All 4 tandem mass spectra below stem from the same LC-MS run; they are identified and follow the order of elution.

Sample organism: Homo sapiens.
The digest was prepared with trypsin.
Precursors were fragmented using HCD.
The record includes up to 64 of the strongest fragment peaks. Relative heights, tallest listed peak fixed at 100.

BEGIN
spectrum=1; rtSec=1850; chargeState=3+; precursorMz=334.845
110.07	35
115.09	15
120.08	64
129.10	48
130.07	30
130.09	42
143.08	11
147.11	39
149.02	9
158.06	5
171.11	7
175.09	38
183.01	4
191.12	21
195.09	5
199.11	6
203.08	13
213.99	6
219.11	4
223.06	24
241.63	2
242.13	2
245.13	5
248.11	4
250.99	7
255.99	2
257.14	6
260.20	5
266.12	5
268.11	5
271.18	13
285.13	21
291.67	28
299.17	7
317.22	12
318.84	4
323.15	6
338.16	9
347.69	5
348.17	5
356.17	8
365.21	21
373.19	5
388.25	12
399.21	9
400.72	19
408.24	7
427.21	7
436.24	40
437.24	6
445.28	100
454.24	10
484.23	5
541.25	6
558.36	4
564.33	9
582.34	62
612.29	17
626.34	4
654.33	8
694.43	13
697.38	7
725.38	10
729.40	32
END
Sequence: MAAFHGAGLK, probability 99%
Mods: none | Calculated mass: 1001.5117 Da | Stretches of unproven order: none
Fragment assignments:
m/z 147.11: y1
m/z 260.20: y2
m/z 317.22: y3
m/z 388.25: y4
m/z 445.28: y5
m/z 582.34: y6
m/z 291.67: y6 2+
m/z 729.40: y7
m/z 365.21: y7 2+
m/z 400.72: y8 2+
m/z 436.24: y9 2+
m/z 203.08: b2
m/z 129.10: y1-H2O
m/z 130.09: y1-NH3
m/z 175.09: a2
m/z 115.09: int AA-CO
m/z 143.08: int AA
m/z 171.11: int GL
m/z 191.12: int AF-CO
m/z 195.09: int HG
m/z 219.11: int AF
m/z 257.14: int FH-CO
m/z 266.12: int HGA
m/z 285.13: int FH
m/z 299.17: int GAGL
m/z 323.15: int HGAG
m/z 356.17: int AFH
m/z 427.21: int AAFH
m/z 110.07: immonium H
m/z 120.08: immonium F

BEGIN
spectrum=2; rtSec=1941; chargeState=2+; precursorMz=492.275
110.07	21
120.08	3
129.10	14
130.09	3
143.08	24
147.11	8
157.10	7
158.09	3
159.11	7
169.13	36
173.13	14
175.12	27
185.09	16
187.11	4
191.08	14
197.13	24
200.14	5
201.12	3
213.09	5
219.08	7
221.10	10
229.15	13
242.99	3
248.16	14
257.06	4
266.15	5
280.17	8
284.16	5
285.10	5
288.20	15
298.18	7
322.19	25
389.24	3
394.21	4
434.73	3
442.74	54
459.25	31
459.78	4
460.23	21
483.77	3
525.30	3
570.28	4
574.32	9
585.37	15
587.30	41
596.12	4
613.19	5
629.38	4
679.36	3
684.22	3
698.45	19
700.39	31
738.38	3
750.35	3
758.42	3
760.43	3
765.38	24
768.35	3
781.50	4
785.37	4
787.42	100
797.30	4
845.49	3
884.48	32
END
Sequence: VPSLQHFR, probability 99%
Mods: none | Calculated mass: 982.5348 Da | Stretches of unproven order: none
Fragment assignments:
m/z 175.12: y1
m/z 322.19: y2
m/z 459.25: y3
m/z 587.30: y4
m/z 700.39: y5
m/z 787.42: y6
m/z 394.21: y6 2+
m/z 884.48: y7
m/z 442.74: y7 2+
m/z 197.13: b2
m/z 284.16: b3
m/z 525.30: b5
m/z 158.09: y1-NH3
m/z 570.28: y4-NH3
m/z 266.15: b3-H2O
m/z 169.13: a2
m/z 157.10: int PS-CO
m/z 173.13: int SL-CO
m/z 185.09: int PS
m/z 201.12: int SL
m/z 280.17: int PSL-H2O
m/z 298.18: int PSL
m/z 110.07: immonium H
m/z 120.08: immonium F

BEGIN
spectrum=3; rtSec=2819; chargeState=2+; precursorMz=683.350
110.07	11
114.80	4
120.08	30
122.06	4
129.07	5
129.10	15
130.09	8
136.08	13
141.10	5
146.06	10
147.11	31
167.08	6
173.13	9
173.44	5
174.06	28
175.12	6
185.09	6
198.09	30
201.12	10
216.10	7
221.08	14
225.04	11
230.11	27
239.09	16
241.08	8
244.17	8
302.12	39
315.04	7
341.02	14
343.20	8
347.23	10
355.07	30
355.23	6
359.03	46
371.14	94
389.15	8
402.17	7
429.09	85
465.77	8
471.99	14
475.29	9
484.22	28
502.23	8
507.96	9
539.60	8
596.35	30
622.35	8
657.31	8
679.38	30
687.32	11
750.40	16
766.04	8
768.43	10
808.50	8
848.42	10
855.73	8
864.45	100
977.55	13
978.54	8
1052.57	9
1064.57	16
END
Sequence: [Acetyl]-MQSINAGFQSLK, probability 90%
Mods: acetylation on the N-terminus | Calculated mass: 1364.6758 Da | Stretches of unproven order: S10-L11
Fragment assignments:
m/z 147.11: y1
m/z 347.23: y3
m/z 475.29: y4
m/z 622.35: y5
m/z 679.38: y6
m/z 750.40: y7
m/z 864.45: y8
m/z 977.55: y9
m/z 1064.57: y10
m/z 174.06: b1
m/z 302.12: b2
m/z 389.15: b3
m/z 502.23: b4
m/z 687.32: b6
m/z 129.10: y1-H2O
m/z 130.09: y1-NH3
m/z 371.14: b3-H2O
m/z 484.22: b4-H2O
m/z 146.06: a1
m/z 129.07: int AG
m/z 173.13: int SI-CO
m/z 198.09: int QS-H2O
m/z 201.12: int SI
m/z 216.10: int QS
m/z 120.08: immonium F

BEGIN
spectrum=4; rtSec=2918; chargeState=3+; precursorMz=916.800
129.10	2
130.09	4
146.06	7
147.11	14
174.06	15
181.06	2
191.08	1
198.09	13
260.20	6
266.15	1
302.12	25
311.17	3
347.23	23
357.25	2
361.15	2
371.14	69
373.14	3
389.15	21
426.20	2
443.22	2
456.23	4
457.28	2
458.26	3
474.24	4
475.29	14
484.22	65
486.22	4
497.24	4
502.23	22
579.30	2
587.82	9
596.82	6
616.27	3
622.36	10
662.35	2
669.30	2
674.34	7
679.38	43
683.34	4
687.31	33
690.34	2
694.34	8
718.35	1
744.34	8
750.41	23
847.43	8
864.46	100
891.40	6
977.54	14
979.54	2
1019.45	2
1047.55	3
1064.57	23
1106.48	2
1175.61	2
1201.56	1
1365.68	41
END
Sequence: [Carbamyl]-REIANSNERRRMQSINAGFQSLK, probability 90%
Mods: carbamylation on the N-terminus | Calculated mass: 2747.3998 Da | Stretches of unproven order: R1-M12
Fragment assignments:
m/z 147.11: y1
m/z 260.20: y2
m/z 347.23: y3
m/z 475.29: y4
m/z 622.36: y5
m/z 679.38: y6
m/z 750.41: y7
m/z 864.46: y8
m/z 977.54: y9
m/z 1064.57: y10
m/z 596.82: y11 2+
m/z 129.10: y1-H2O
m/z 130.09: y1-NH3
m/z 457.28: y4-H2O
m/z 458.26: y4-NH3
m/z 847.43: y8-NH3
m/z 1047.55: y10-NH3
m/z 1175.61: y11-NH3
m/z 587.82: y11-H2O 2+
m/z 443.22: int QSIN